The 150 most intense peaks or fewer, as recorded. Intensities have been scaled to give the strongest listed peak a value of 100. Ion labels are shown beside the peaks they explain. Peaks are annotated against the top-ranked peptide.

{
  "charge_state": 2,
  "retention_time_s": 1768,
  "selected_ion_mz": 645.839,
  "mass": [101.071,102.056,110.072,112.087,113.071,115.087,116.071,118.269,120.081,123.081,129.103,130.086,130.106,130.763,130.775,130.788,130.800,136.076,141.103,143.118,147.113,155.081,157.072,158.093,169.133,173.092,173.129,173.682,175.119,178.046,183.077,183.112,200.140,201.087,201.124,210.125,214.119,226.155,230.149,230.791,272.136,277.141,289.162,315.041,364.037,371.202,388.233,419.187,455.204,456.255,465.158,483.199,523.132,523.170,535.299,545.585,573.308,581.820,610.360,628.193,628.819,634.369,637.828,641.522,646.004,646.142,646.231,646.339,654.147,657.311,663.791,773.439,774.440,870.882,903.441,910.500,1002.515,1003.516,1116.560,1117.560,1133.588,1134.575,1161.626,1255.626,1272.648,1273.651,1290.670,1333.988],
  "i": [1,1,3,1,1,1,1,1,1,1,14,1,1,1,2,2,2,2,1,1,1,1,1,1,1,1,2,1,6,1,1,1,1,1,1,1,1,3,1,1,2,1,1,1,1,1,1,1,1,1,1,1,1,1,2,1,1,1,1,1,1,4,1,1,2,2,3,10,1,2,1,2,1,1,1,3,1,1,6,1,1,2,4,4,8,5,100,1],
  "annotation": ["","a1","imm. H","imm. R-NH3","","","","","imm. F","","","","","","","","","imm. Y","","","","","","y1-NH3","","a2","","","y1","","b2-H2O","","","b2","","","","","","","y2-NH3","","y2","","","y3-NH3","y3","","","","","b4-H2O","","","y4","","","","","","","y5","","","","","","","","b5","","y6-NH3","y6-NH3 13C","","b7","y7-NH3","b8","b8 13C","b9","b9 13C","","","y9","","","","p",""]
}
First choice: EAYHRVFVNR - 99%
Modified residues: none
Formula: C58H87N19O15
Explained intensity: 63%
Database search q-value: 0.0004
Protein's organism: Homo sapiens
Precursor neutral mass: 1289.663 Da

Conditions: The sample material stems from Homo sapiens. The sample: material: leukemic blasts; clinical group: acute myeloid leukemia; extract: MHC class I peptides. Protease treatment was omitted before the peptides were measured. Spectra were acquired on Q Exactive HF.